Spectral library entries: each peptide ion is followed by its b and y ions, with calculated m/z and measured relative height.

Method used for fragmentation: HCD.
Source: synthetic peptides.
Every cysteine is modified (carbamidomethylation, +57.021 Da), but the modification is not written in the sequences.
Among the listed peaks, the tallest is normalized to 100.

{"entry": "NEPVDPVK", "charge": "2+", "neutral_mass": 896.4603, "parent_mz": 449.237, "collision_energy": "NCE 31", "mz_array": [147.113,244.093,246.181,327.695,341.146,343.234,458.261,555.241,557.329,654.382,783.425], "intensity_array": [17,18,5,35,1,85,25,1,18,100,1], "assignment": ["y1","b2","y2","y6++","b3","y3","y4","b5","y5","y6","y7"]}

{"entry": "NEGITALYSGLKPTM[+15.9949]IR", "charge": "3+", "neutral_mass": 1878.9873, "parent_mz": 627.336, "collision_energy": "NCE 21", "mz_array": [175.119,244.093,301.114,317.173,381.221,414.198,466.273,509.789,515.246,586.283,591.321,633.339,647.863,683.382,699.367,733.905,761.434,790.447,818.958,883.479,1018.571], "intensity_array": [1,29,13,1,1,11,1,1,2,1,5,3,8,16,1,81,1,12,100,3,1], "assignment": ["y1","b2","b3","y5++","y6++","b4","y8++","y9++","b5","b6","y10++","y5","y11++","y12++","b7","y13++","y6","y14++","y15++","y16++","y9"]}

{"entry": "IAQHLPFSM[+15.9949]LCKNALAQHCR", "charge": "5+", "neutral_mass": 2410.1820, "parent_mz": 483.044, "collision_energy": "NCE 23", "mz_array": [175.119,185.128,225.627,236.608,282.169,300.637,313.187,330.695,335.150,336.156,392.698,404.229,428.216,447.745,450.246,472.209,485.238,506.576,521.263,535.587,543.274,549.285,563.330,584.609,600.267,616.960,629.301,654.655,671.304,685.843,700.341,784.388,802.876,814.408,924.937], "intensity_array": [1,11,4,2,16,1,2,1,3,3,1,1,1,1,36,9,3,1,2,9,2,3,10,11,5,100,3,8,6,2,9,1,3,3,1], "assignment": ["y1","b2","b4++","y3++","b5++","y4++","b3","b6++","y2","y5++","y6++","b7++","y7++","b8++","b4","y3","y8++","y12+++","b9++","y13+++","b14+++","y9++","b5","y14+++","y4","y15+++","y10++","y16+++","y5","y11++","y17+++","y6","y13++","b14++","y15++"]}

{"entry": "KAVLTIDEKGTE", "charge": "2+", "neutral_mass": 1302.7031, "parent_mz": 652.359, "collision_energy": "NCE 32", "mz_array": [148.060,200.139,249.108,299.208,306.130,412.292,434.225,499.798,503.259,513.340,528.308,563.267,578.832,588.311,626.424,678.294,741.451,791.378,870.493,892.426,998.588,1005.510,1055.609,1104.578,1175.615], "intensity_array": [43,48,26,91,9,87,75,3,2,33,13,61,29,8,24,64,36,46,26,100,18,77,11,48,34], "assignment": ["y1","b2","y2","b3","y3","b4","y4","b9++","y9++","b5","b10++","y5","b11++","y11++","b6","y6","b7","y7","b8","y8","b9","y9","b10","y10","y11"]}

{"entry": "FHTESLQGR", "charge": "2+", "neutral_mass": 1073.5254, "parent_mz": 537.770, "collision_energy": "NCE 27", "mz_array": [175.119,232.140,285.135,360.199,386.182,464.236,473.283,515.225,560.315,602.257,689.358,715.341,790.405,843.400,900.421,927.464], "intensity_array": [1,2,88,3,10,46,2,2,10,1,20,1,100,1,1,1], "assignment": ["y1","y2","b2","y3","b3","y8++","y4","b4","y5","b5","y6","b6","y7","b7","b8","y8"]}

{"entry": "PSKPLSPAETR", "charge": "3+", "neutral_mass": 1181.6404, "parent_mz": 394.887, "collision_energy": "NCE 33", "mz_array": [157.097,175.119,185.092,205.624,262.166,276.167,287.153,305.682,313.187,330.669,354.208,389.727,405.209,410.240,435.738,476.246,499.785,573.299,610.356,660.331,773.415,870.468], "intensity_array": [13,14,13,1,1,54,62,2,14,3,3,1,31,1,5,74,1,100,5,28,5,18], "assignment": ["b3++","y1","b2","b4++","b5++","y2","y5++","b6++","b3","y6++","b7++","b8++","y3","b4","y8++","y4","y9++","y5","b6","y6","y7","y8"]}

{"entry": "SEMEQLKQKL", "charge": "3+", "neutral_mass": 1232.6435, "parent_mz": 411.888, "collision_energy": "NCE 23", "mz_array": [132.102,217.082,260.197,443.771,509.292,516.350,573.813,629.434,757.493,886.536], "intensity_array": [12,100,3,9,84,3,10,3,2,2], "assignment": ["y1","b2","y2","y7++","y8++","y4","y9++","y5","y6","y7"]}

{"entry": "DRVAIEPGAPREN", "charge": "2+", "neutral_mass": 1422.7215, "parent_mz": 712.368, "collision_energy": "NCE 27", "mz_array": [133.061,272.135,371.204,442.241,515.257,555.325,581.820,646.341,654.855,684.367,740.369,838.442,869.411,909.479,982.495,1053.532,1152.601], "intensity_array": [1,6,2,1,4,3,7,29,100,32,36,2,5,7,2,3,4], "assignment": ["y1","b2","b3","b4","y4","b5","b11++","b12++","y12++","b6","y7","b8","y8","b9","y9","y10","y11"]}

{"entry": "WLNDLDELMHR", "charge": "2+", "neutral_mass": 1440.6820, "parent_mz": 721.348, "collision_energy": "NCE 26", "mz_array": [175.119,300.171,312.178,414.214,443.218,457.232,514.745,529.241,556.302,571.767,628.309,634.292,642.325,685.345,757.352,800.372,886.394,913.456,999.478,1028.483,1130.519,1142.526,1255.610,1267.578], "intensity_array": [17,33,16,8,18,1,3,16,13,49,27,3,5,22,6,44,3,27,1,26,1,100,12,5], "assignment": ["y1","b2","y2","b3","y3","y7++","y8++","b4","y4","y9++","y10++","b10++","b5","y5","b6","y6","b7","y7","b8","y8","b9","y9","y10","b10"]}